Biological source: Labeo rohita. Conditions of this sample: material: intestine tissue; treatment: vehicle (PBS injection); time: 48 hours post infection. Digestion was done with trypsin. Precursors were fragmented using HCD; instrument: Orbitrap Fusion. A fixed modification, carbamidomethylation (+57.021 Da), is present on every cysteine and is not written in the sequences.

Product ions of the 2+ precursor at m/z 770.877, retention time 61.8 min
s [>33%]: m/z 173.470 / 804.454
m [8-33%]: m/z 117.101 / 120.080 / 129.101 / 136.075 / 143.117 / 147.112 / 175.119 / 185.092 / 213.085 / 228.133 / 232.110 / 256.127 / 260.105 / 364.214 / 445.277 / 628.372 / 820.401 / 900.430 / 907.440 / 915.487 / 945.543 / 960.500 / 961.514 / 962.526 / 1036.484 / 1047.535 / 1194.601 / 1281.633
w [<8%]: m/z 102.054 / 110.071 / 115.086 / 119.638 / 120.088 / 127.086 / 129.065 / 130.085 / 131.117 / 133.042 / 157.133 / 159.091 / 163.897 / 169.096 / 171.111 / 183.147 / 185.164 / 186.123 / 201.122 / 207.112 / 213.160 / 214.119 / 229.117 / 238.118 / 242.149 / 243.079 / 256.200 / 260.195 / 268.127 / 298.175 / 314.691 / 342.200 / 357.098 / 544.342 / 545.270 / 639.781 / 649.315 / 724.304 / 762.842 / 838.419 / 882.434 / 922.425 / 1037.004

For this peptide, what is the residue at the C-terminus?
K (lysine).

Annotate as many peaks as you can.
{"y1+ +K": 147.11, "y2+ +I": 260.20, "y4+ +NA": 445.28, "y5+ +V": 544.34, "y7+ +PY": 804.45, "y9+ +DQ": 1047.54, "y10+ +F": 1194.60, "y11+ +S": 1281.63, "b2+ +VC": 260.11, "y1-H2O+": 129.10, "y1-NH3+": 130.09, "y8-NH3+": 915.49, "a2+": 232.11, "int(PYVNA)": 545.27, "immonium F": 120.08, "immonium C(cam)": 133.04, "immonium Y": 136.08}

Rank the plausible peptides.
VCSFDQPYVNAIK [99%]

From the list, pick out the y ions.
y1, y2, y4, y5, y7, y9, y10 and y11.

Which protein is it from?
Guanine nucleotide-binding protein subunit alpha (ROHU_024906, A0A498MM44), residues 121 to 133 (not unique: other genes encoding it, 2).